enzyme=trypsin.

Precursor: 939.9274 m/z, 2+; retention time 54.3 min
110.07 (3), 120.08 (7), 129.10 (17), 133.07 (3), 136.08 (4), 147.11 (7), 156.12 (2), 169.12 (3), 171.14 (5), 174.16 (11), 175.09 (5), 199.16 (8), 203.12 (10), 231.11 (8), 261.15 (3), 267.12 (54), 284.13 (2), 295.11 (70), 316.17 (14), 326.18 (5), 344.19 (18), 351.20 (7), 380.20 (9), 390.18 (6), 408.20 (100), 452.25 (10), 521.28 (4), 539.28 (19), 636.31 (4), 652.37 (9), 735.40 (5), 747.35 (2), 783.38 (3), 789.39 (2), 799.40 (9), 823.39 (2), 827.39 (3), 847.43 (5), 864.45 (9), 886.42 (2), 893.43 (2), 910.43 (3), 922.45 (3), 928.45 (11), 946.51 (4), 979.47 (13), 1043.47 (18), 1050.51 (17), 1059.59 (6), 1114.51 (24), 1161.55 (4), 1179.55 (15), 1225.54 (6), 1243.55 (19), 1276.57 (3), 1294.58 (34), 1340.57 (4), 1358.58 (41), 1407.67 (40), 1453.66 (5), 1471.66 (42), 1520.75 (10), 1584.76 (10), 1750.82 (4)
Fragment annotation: 147.11 (y1 +K); 351.20 (y3 +GF); 452.25 (y4 +T); 539.28 (y5 +S); 652.37 (y6 +L); 799.40 (y7 +M[Oxidation]); 928.45 (y8 +E); 1043.47 (y9 +D); 1114.51 (y10 +A); 1243.55 (y11 +E); 1358.58 (y12 +D); 1471.66 (y13 +L); 1584.76 (y14 +I); 295.11 (b2 +M[Oxidation]F); 408.20 (b3 +I); 521.28 (b4 +L); 636.31 (b5 +D); 1340.57 (b11); 735.40 (y7-CH4SO); 864.45 (y8-CH4SO); 910.43 (y8-H2O); 979.47 (y9-CH4SO); 1050.51 (y10-CH4SO); 1179.55 (y11-CH4SO); 1225.54 (y11-H2O); 1294.58 (y12-CH4SO); 1407.67 (y13-CH4SO); 1453.66 (y13-H2O); 1520.75 (y14-CH4SO); 231.11 (b2-CH4SO); 344.19 (b3-CH4SO); 390.18 (b3-H2O); 1276.57 (b11-CH4SO); 267.12 (a2); 380.20 (a3); 120.08 (immonium F)
Top candidate: M[Oxidation]FILDEADEM[Oxidation]LSTGFK
Confidence: confident, 99%
Mods: oxidation on M1 and oxidation on M10
Cleavages seen: 13 of 15
Precursor neutral mass: 1877.840 Da